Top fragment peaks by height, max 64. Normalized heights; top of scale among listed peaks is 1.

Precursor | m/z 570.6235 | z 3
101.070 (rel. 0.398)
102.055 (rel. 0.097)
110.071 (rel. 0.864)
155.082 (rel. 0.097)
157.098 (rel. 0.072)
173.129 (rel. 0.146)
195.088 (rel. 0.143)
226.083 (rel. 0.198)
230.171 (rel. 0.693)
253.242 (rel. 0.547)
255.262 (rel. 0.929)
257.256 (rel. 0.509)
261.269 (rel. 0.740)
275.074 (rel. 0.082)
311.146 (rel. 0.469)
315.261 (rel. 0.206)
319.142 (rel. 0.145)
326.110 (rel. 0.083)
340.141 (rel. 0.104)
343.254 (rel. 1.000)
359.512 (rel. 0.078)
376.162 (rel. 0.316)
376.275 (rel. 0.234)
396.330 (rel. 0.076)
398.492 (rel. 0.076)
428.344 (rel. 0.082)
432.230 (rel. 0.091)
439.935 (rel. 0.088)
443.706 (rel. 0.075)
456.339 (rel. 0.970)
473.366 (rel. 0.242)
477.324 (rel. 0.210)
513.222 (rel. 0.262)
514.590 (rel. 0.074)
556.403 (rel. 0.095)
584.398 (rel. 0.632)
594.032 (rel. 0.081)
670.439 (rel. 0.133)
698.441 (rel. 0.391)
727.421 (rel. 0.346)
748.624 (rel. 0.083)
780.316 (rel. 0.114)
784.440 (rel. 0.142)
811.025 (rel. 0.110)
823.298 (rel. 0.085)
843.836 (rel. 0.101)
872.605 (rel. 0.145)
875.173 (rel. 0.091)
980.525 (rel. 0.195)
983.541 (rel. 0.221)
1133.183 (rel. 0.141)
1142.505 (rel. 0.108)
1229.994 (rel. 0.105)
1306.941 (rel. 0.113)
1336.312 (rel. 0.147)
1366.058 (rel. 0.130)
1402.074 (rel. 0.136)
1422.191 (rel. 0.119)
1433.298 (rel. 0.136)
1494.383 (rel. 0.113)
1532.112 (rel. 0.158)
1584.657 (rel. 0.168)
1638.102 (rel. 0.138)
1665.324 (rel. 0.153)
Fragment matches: 319.14 y2, 376.16 y3, 513.22 y4, 343.25 b1, 456.34 b2, 584.40 b3, 698.44 b4, 315.26 a1, 428.34 a2, 556.40 a3, 101.07 imm Q, 102.06 imm E, 110.07 imm H, 230.17 tag ion
Top candidate: (+229.16)-LLQNQNEQHGYH [99%]
Mods: a TMT 6/10/11-plex tag on the N-terminus
Formula: C71[13C]4H113N22[15N]O23
Theoretical neutral mass: 1708.8484 Da
Backbone bonds with an ion: 7 of 11
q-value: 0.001
Taxon: Mytilus galloprovincialis
Neutral mass: 1708.849 Da
Residues the ladder does not order: Q5-Q8, Y11-H12

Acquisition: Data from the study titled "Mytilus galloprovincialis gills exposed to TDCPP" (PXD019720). The specimen is from Mytilus galloprovincialis. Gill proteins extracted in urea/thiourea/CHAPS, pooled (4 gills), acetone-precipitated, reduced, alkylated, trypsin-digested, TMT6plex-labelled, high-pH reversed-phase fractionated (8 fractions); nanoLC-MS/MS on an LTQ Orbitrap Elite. Sample conditions: run type: fraction series; material: gills; mixed conditions: control, solvent control (acetone) and TDCPP 10 µg/L at 7 and 28 days; extract: high pH reversed-phase peptide fraction; fraction: fraction 3. Proteins were cut into peptides with trypsin. MS/MS acquired on LTQ Orbitrap Elite.